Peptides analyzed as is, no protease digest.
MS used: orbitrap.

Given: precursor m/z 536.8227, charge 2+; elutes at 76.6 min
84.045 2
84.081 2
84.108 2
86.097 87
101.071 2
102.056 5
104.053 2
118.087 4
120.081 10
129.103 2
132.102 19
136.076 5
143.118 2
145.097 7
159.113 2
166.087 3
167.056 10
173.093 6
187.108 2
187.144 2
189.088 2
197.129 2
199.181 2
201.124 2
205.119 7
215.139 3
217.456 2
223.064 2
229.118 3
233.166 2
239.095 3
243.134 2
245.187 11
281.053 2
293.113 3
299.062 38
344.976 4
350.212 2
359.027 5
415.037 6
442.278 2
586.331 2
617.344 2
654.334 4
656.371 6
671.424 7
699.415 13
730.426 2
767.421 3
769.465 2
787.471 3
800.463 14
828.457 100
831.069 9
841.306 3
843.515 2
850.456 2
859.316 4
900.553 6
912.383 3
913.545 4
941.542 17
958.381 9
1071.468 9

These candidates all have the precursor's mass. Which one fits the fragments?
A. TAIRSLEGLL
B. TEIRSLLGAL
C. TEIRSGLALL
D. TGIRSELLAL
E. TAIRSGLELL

Selected: E, TAIRSGLELL. Looking at matched b and y ions, we get 8 for A, 2 for B, 4 for C, 2 for D and 11 for E.

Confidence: near certain, 99%
Peaks accounted for:
- y1, 132.102
- y2, 245.187
- y7, 787.471
- y8, 900.553
- b2, 173.093
- b4, 442.278
- b6, 586.331
- b7, 699.415
- b7^2+, 350.212
- b8, 828.457
- b9, 941.542
- y7-H2O, 769.465
- a2, 145.097
- a7, 671.424
- a8, 800.463
- a9, 913.545
- int LE-CO, 215.139
- int LE, 243.134
- imm. E-H2O, 84.045
- imm. L/I, 86.097
- imm. E, 102.056